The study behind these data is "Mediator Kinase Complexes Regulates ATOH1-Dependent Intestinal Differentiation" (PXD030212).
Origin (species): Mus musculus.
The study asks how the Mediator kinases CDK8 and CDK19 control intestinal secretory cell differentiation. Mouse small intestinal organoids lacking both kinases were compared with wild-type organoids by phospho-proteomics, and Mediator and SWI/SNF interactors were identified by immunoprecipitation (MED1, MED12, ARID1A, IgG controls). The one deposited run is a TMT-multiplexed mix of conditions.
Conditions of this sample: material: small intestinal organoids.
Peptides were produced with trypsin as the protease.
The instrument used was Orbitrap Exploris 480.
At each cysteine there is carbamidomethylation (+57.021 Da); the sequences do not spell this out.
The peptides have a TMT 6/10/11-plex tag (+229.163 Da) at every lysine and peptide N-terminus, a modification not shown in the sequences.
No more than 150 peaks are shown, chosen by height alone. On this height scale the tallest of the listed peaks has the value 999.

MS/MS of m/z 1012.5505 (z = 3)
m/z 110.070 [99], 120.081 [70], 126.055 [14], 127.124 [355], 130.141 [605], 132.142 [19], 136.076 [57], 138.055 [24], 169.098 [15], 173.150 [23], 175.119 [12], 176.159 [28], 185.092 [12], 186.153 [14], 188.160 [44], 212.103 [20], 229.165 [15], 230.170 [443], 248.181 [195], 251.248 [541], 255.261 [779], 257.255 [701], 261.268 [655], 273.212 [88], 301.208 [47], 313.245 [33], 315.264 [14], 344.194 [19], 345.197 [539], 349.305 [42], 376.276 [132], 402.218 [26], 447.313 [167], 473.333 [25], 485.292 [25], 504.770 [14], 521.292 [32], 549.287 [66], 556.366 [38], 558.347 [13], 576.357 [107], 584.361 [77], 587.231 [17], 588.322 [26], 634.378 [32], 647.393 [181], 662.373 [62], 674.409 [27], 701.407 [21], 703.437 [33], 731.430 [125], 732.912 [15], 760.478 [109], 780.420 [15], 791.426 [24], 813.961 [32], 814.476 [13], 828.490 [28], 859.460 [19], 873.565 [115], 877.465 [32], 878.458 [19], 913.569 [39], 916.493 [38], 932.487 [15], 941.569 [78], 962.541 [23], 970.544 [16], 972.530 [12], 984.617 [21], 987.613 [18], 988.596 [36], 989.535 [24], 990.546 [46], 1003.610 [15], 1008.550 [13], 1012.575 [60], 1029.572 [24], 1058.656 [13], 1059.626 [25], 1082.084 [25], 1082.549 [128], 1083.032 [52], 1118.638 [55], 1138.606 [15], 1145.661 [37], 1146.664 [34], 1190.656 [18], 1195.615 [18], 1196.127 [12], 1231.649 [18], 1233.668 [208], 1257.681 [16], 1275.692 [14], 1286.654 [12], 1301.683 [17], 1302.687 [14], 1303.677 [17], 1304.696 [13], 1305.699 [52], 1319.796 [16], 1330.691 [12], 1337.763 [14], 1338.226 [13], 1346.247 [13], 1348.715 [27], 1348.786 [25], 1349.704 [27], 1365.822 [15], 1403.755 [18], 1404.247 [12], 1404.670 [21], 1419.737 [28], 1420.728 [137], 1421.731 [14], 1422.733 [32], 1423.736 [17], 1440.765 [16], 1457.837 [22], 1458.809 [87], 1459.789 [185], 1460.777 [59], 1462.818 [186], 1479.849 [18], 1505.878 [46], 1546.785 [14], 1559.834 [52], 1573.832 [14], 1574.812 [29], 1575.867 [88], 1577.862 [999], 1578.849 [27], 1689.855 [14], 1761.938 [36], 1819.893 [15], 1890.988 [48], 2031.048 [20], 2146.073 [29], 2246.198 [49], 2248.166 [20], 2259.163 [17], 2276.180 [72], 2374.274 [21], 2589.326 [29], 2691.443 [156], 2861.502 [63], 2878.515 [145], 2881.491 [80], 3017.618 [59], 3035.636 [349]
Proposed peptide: N[Deamidated]GFIQSLKDDPSQ[Deamidated]SANLLAEAK, probability 85% / N[Deamidated]GFIQSLKDDPSQSAN[Deamidated]LLAEAK, probability 15%
Modifications: deamidation on N1 and deamidation on Q13; Error: -4.4 ppm; Matched intensity: 47%
Explained peaks under the best match: {"120.081": "F immonium", "127.124": "reporter", "130.141": "reporter", "230.170": "intact tag", "345.197": "b1", "376.276": "y1", "402.218": "b2", "447.313": "y2", "485.292": "y7-H2O++", "521.292": "a3", "549.287": "b3", "558.347": "y3-H2O", "576.357": "y3", "588.322": "KDD internal", "634.378": "a4", "647.393": "y4", "662.373": "b4", "674.409": "b8++", "701.407": "LKDD internal", "760.478": "y5", "780.420": "b10-H2O++", "859.460": "b6-H2O", "873.565": "y6", "877.465": "b6", "972.530": "b7-H2O", "987.613": "y7", "990.546": "b7", "1058.656": "y8", "1138.606": "b17++", "1145.661": "y9", "1146.664": "y9 isotope", "1257.681": "y10-NH3", "1286.654": "b20-NH3++", "1330.691": "b21++", "1346.247": "y21++", "1440.765": "y12-H2O", "1458.809": "y12", "1462.818": "b9", "1559.834": "b10-H2O", "1573.832": "y13", "1577.862": "b10", "1761.938": "b12", "1890.988": "b13", "2031.048": "b15-H2O", "2146.073": "b16-NH3", "2246.198": "y17", "2259.163": "b17-NH3", "2276.180": "b17", "2374.274": "y18", "2589.326": "b20", "2691.443": "y21", "3035.636": "prec"}